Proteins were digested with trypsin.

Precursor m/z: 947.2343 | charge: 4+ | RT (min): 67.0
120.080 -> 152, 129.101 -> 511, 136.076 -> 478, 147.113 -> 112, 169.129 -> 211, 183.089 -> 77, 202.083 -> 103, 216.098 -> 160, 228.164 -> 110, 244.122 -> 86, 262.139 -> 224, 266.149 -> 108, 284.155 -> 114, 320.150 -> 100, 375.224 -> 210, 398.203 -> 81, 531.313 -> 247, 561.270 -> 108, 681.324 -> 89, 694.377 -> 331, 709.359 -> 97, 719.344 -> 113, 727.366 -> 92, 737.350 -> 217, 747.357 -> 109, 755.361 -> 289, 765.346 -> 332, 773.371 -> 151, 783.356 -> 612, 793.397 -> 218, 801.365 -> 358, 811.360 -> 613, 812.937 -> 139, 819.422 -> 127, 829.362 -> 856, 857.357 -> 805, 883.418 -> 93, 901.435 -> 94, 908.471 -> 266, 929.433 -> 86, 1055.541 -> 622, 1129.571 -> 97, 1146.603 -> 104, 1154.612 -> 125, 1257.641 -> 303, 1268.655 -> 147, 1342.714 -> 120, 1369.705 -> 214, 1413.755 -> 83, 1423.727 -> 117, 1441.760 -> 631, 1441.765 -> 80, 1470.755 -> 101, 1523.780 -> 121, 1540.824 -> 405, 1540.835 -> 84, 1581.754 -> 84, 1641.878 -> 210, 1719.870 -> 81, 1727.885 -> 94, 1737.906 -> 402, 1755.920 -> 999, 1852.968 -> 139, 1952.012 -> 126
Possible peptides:
* VKENLFFNHQLAVTNPVSNYTTNVFDVYGVIDK: 0.99
Modifications: none
Monoisotopic mass: 3784.9101 Da
Precursor mass error: -0.5 ppm
Measured neutral mass: 3784.908 Da
Peak assignments:
1755.920	b_15
1441.760	b_12
1055.541	y_9
129.101	y_1-H2O
136.076	imm. Y
1540.824	b_13
1737.906	b_15-H2O
694.377	y_6
1257.641	b_10
908.471	y_8
531.313	y_5
262.139	y_2
1369.705	y_12
375.224	y_3
1641.878	b_14
216.098	internal TN
120.080	imm. F
1268.655	y_11
1852.968	b_16
812.937	b_14-NH3^2+
1154.612	y_10
147.113	y_1
561.270	internal PVSNY
202.083	internal SN
1470.755	y_13
1129.571	b_9
727.366	y_13-NH3^2+
1413.755	a_12
398.203	internal NPVS